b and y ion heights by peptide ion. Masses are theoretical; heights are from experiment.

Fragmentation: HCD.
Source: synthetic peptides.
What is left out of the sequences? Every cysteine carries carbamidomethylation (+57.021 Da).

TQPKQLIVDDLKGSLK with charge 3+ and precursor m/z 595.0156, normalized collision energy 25
147.113	55 y1
228.134	2 b4(2+)
230.114	481 b2
260.197	18 y2
266.676	3 y5(2+)
292.164	3 b5(2+)
323.218	56 y6(2+)
347.229	4 y3
348.706	42 b6(2+)
380.732	45 y7(2+)
404.250	44 y4
405.248	59 b7(2+)
438.245	32 y8(2+)
454.782	14 b8(2+)
487.779	87 y9(2+)
512.295	8 b9(2+)
532.345	37 y5
544.322	23 y10(2+)
569.809	17 b10(2+)
600.864	10 y11(2+)
645.429	28 y6
664.893	27 y12(2+)
696.404	84 b6
728.940	31 y13(2+)
760.456	40 y7
762.425	7 b14(2+)
777.467	999 y14(2+)
809.488	47 b7
818.967	14 b15(2+)
875.483	104 y8
908.556	8 b8
974.552	113 y9
1023.583	10 b9
1087.636	20 y10
1138.610	15 b10
1200.720	13 y11
1251.694	4 b11
1328.778	12 y12

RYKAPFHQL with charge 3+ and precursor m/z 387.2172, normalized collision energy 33
132.102	171 y1
224.637	43 b3(2+)
260.156	961 b4(2+)
260.160	961 y2
308.682	47 b5(2+)
320.172	544 b2
321.174	297 y5(2+)
356.692	5 y6(2+)
397.219	405 y3
448.267	999 b3
450.746	684 b7(2+)
514.775	57 b8(2+)
519.304	282 b4
544.288	132 y4
616.357	13 b5
641.341	219 y5
712.378	31 y6
763.425	108 b6
900.484	25 b7

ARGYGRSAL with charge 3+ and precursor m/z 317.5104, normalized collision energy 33
132.102	182 y1
203.139	12 y2
228.146	68 b2
285.167	69 b3
331.180	999 b6(2+)
374.696	364 b7(2+)
410.215	54 b8(2+)
440.243	14 y8(2+)
446.272	22 y4
448.230	43 b4
503.294	172 y5
505.252	119 b5
661.353	10 b6
723.378	7 y7
748.385	34 b7

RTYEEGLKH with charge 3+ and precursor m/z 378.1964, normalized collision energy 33
156.077	999 y1
199.132	38 y3(2+)
227.642	125 y4(2+)
258.156	370 b2
284.172	169 y2
292.164	10 y5(2+)
397.256	22 y3
421.219	794 b3
454.277	153 y4
550.262	541 b4
583.320	58 y5
679.305	47 b5
712.362	17 y6
736.326	53 b6
849.410	10 b7

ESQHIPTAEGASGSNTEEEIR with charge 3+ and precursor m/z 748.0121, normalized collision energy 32
175.119	351 y1
217.082	54 b2
288.203	357 y2
417.246	182 y3
432.714	41 b8(2+)
482.199	506 b4
497.235	109 b9(2+)
517.741	32 y9(2+)
525.746	313 b10(2+)
546.288	356 y4
561.257	98 y10(2+)
561.265	98 b11(2+)
595.283	999 b5
675.331	428 y5
692.336	33 b6
776.378	515 y6
793.384	99 b7
864.421	183 b8
890.421	447 y7
913.395	36 b18(2+)
977.453	441 y8
993.464	148 b9
1034.459	731 b20(2+)
1034.475	731 y9
1050.485	209 b10
1121.507	824 y10
1121.522	824 b11
1192.544	97 y11
1249.566	182 y12
1449.645	35 y14

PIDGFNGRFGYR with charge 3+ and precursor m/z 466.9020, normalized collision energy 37
175.119	279 y1
211.144	41 b2
326.171	24 b3
338.182	27 y2
349.690	11 y5(2+)
378.201	29 y6(2+)
383.193	12 b4
395.204	97 y3
435.222	30 y7(2+)
508.757	31 y8(2+)
530.261	4 b5
537.267	999 y9(2+)
542.272	186 y4
594.781	505 y10(2+)
651.323	290 y11(2+)
755.395	9 y6
869.438	9 y7
1073.528	3 y9

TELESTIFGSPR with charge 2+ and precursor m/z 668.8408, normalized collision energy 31
175.119	29 y1
231.098	999 b2
272.172	106 y2
344.182	197 b3
359.204	61 y3
416.225	264 y4
473.224	101 b4
560.256	12 b5
563.294	572 y5
661.304	16 b6
676.378	307 y6
777.425	276 y7
864.457	859 y8
993.500	668 y9
1106.584	611 y10
1235.627	16 y11